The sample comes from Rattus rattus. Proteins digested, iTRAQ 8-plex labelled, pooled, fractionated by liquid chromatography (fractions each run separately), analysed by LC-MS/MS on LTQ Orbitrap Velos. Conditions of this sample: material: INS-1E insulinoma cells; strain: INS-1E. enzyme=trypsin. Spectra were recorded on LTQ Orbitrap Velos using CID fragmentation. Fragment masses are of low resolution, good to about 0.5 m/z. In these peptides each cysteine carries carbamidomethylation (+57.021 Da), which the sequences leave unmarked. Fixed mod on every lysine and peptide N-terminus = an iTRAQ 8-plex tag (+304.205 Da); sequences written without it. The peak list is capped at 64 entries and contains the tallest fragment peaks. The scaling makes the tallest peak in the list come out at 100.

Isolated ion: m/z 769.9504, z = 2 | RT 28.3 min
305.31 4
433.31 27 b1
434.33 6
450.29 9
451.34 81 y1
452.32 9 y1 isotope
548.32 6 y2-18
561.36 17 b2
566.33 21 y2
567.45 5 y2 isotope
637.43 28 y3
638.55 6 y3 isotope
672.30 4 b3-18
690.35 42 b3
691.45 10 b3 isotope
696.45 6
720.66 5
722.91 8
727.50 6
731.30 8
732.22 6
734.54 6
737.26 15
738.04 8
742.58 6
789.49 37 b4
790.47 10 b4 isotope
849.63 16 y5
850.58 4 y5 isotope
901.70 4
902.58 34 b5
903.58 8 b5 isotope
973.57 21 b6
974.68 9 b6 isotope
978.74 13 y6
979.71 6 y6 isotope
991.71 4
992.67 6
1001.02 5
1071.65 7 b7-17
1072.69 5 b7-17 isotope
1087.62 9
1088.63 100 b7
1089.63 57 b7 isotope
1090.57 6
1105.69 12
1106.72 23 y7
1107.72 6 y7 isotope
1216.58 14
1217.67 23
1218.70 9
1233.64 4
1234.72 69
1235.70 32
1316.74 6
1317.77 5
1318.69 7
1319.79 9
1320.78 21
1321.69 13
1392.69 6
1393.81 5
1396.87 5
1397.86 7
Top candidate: QQEVIADK
Estimated confidence: 99%
Alternative assignments: nothing close
Mods: only the fixed ones
Elemental formula: C53[13C]14H115N17[15N]2O21
Calculated monoisotopic mass: 1537.8925 Da
Mass error: -4.1 ppm
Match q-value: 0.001
Precursor neutral mass: 1537.886 Da
Order not fixed by the main ion series: none